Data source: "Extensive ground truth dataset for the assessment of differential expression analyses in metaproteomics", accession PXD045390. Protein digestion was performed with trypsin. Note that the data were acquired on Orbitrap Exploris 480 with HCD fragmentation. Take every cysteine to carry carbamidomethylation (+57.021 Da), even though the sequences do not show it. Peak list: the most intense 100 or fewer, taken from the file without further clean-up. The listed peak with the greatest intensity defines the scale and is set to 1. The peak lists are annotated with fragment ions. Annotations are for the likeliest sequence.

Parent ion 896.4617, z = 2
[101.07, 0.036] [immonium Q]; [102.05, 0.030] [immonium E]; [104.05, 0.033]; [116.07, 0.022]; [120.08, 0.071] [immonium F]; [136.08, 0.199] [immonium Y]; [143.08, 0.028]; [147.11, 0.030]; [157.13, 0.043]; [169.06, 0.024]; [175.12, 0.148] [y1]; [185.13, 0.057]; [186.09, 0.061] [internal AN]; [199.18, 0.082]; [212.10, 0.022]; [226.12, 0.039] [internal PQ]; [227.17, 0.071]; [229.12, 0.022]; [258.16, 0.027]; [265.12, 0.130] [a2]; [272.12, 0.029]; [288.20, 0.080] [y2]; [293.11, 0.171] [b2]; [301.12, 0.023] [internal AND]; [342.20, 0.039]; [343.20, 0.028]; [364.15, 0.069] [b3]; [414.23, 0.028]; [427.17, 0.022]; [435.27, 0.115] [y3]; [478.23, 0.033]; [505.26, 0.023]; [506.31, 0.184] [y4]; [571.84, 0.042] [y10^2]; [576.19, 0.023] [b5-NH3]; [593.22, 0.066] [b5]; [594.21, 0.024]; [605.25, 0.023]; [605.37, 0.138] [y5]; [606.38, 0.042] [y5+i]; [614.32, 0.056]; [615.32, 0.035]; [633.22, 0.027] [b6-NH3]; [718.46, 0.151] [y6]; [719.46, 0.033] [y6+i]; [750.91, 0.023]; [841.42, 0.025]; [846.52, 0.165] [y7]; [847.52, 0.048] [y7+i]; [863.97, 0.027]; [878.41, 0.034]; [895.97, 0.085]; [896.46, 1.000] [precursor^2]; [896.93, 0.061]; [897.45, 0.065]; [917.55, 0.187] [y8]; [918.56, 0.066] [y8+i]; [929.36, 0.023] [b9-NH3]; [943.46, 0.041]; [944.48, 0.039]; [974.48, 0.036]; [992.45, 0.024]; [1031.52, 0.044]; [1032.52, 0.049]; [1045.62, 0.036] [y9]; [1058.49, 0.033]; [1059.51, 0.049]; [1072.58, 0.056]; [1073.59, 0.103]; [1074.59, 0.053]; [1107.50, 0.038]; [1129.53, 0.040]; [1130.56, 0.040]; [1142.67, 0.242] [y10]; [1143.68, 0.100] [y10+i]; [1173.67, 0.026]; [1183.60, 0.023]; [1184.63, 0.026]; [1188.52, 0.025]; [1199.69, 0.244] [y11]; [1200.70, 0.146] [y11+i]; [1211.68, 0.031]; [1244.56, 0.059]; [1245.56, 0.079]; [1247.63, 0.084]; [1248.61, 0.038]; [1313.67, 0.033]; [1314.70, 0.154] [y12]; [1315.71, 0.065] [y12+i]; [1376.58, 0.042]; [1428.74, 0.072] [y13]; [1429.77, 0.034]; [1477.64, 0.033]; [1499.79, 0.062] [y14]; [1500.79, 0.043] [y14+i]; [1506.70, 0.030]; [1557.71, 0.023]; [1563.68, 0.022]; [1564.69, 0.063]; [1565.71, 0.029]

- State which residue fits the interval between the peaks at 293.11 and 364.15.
  Gap: 71.04 | Match: alanine (A) | Residue mass: 71.04

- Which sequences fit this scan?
  YEANDGPQAQIVAFLR [0.90]

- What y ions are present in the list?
  y1, y2, y3, y4, y5, y6, y7, y8, y9, y10, y11, y12, y13 and y14.

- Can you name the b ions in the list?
  b2, b3 and b5.